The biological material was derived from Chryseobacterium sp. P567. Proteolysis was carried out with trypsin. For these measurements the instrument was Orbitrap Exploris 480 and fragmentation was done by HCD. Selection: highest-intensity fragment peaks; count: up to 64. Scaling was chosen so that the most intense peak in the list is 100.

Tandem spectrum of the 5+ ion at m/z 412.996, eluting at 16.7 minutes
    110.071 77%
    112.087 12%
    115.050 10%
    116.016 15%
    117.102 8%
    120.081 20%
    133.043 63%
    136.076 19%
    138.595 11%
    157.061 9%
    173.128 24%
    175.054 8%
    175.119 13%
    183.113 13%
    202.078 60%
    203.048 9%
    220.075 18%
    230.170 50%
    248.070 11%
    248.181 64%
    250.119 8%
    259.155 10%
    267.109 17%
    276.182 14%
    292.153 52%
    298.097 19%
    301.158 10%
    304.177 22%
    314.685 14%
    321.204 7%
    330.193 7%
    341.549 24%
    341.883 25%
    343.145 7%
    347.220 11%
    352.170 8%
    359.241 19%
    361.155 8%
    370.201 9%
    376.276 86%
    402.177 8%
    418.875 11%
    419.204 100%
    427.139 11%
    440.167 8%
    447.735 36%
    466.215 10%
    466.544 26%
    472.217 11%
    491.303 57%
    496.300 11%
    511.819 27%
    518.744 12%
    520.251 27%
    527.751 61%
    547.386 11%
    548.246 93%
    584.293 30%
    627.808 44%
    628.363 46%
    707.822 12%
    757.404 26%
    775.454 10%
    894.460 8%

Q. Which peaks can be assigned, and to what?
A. 110.071 = imm. H | 112.087 = imm. R-NH3 | 120.081 = imm. F | 133.043 = imm. C(cam) | 220.075 = int. C(cam)S-CO | 230.170 = tag ion | 248.070 = int. C(cam)S | 267.109 = int. HE | 276.182 = a2 | 298.097 = int. C(cam)H | 304.177 = b2 | 314.685 = y3(2+) | 343.145 = int. C(cam)SL-H2O | 352.170 = y6(3+) | 361.155 = int. C(cam)SL | 370.201 = y4-H2O(2+) | 376.276 = y1 | 402.177 = b3-NH3 | 418.875 = y8(3+) | 419.204 = b3 | 427.139 = int. C(cam)HE | 447.735 = y5(2+) | 472.217 = y9(3+) | 491.303 = y2 | 518.744 = y6-H2O(2+) | 520.251 = a4 | 527.751 = y6(2+) | 548.246 = b4 | 584.293 = y7(2+) | 627.808 = y8(2+) | 628.363 = y3 | 707.822 = y9(2+) | 757.404 = y4 | 894.460 = y5

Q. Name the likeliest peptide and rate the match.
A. {"RFDEVC(cam)SLC(cam)HEHDK(tmt)": "99%"}

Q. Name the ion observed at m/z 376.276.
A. m/z 376.276 corresponds to y1, i.e. the last residue (K), charge 1+.

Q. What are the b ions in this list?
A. b2, b3 and b4.